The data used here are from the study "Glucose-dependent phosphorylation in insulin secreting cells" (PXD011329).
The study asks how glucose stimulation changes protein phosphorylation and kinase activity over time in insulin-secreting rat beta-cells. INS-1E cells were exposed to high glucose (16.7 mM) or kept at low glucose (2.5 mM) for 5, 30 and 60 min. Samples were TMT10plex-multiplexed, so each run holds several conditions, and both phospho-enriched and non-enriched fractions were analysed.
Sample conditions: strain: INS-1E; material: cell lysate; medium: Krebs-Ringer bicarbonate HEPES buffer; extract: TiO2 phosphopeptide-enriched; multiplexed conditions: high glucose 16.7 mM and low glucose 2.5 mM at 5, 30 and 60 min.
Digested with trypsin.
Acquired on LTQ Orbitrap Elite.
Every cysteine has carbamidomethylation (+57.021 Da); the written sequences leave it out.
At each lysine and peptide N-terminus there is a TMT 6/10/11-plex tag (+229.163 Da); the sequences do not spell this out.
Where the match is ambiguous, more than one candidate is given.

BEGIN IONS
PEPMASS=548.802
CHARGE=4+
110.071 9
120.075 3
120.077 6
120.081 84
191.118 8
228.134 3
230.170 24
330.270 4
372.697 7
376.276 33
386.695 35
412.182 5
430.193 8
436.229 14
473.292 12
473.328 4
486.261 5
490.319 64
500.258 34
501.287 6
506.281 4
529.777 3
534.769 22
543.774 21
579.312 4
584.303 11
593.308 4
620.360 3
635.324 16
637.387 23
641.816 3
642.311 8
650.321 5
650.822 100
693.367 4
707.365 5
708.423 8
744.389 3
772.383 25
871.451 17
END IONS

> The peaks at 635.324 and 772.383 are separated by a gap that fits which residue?
The interval measures 137.059 and matches histidine (H), residue mass 137.059.

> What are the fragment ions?
mz,ion
110.07,H immonium
120.08,F immonium
228.13,int(VQ)
230.17,tag ion
376.28,y1
386.70,b4++
430.19,int(QSVD)
436.23,b5++
473.29,y2-NH3
490.32,y2
500.26,b6++
506.28,b2
534.77,b7-H2O++
543.77,b7++
584.30,b8-H2O++
593.31,b8++
620.36,y3-NH3
635.32,b3
637.39,y3
641.82,b9-H2O++
642.31,b9-NH3++
650.82,b9++
707.37,b10++
708.42,y4
744.39,a4
772.38,b4
871.45,b5

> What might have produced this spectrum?
FEEHVQSVDIAAFNK, probability 99%

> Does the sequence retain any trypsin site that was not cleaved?
No, none.

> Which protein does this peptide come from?
Elongation factor 1-delta (Eef1d, Q68FR9), residues 266 to 280 (not unique: other genes encoding it, 2).

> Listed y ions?
y1, y2, y3 and y4.